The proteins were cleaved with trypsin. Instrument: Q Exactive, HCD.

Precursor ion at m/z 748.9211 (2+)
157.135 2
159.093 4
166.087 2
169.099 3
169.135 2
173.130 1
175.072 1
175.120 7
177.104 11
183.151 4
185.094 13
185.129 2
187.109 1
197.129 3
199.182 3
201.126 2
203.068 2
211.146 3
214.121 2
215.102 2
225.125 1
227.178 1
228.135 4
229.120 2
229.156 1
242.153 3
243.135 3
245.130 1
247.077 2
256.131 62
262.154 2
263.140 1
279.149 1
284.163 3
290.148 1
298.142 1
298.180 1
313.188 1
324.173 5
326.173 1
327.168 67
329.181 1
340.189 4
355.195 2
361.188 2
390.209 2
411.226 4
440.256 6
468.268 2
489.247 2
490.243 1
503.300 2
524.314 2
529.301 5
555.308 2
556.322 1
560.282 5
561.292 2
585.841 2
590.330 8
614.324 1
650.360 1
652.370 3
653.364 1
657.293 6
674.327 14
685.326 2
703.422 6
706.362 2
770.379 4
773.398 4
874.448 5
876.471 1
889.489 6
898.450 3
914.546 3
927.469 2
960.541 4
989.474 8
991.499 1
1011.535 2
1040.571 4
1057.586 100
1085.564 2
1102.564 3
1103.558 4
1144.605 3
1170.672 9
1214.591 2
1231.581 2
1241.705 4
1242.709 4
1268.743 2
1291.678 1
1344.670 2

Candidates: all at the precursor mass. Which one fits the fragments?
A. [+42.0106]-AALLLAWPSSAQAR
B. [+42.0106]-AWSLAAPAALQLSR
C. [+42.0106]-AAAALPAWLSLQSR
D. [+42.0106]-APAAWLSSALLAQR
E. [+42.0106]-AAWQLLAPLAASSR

Option: C; peptide: [+42.0106]-AAAALPAWLSLQSR. Matches among the b and y ions: 3 for A, 3 for B, 17 for C, 1 for D and 3 for E.

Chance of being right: 99%
Ion assignments: 175.120 y1+; 262.154 y2+; 390.209 y3+; 503.300 y4+; 590.330 y5+; 703.422 y6+; 889.489 y7+; 960.541 y8+; 1057.586 y9+; 529.301 y9++; 1170.672 y10+; 585.841 y10++; 1241.705 y11+; 185.094 b2+; 256.131 b3+; 327.168 b4+; 440.256 b5+; 245.130 y2-NH3+; 1040.571 y9-NH3+; 228.135 a3+; 157.135 int(AL-CO); 169.099 int(PA); 173.130 int(LS-CO); 183.151 int(LP-CO); 185.129 int(AL); 201.126 int(LS); 211.146 int(LP); 214.121 int(AAA); 242.153 int(LQ); 159.093 imm. W; 1242.709 y11+ isotope